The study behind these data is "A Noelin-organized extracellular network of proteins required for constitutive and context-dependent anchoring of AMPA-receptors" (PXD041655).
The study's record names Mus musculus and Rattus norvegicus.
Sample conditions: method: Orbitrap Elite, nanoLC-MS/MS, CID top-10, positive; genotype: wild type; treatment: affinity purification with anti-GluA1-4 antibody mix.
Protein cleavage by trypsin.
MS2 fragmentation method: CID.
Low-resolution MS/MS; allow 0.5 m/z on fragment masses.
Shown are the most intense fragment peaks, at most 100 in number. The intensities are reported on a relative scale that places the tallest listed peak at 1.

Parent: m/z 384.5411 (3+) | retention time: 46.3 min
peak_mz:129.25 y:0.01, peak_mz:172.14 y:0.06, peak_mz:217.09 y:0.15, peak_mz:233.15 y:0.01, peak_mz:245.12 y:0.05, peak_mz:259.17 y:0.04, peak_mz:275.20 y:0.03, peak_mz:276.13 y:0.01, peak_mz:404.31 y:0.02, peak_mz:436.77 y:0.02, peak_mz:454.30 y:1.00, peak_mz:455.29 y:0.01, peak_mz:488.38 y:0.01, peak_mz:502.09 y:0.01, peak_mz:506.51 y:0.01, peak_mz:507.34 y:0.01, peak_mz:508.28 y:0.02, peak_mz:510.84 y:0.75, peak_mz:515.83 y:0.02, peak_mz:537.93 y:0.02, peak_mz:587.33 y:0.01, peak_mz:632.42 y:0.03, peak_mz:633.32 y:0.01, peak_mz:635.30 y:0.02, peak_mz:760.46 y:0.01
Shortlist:
- MLFQDLEKK (99%)
Modified residues: none; Explained intensity: 89%; Bonds covered: 6 of 8; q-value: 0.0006; Neutral mass: 1150.601 Da
Annotated peaks: a2 at 217.09; b2 at 245.12; y4++ at 259.17; y2 at 275.20; y7++ at 454.30; y8++ at 510.84; y5 at 632.42; y5 isotope at 633.32; b5 at 635.30; y6 at 760.46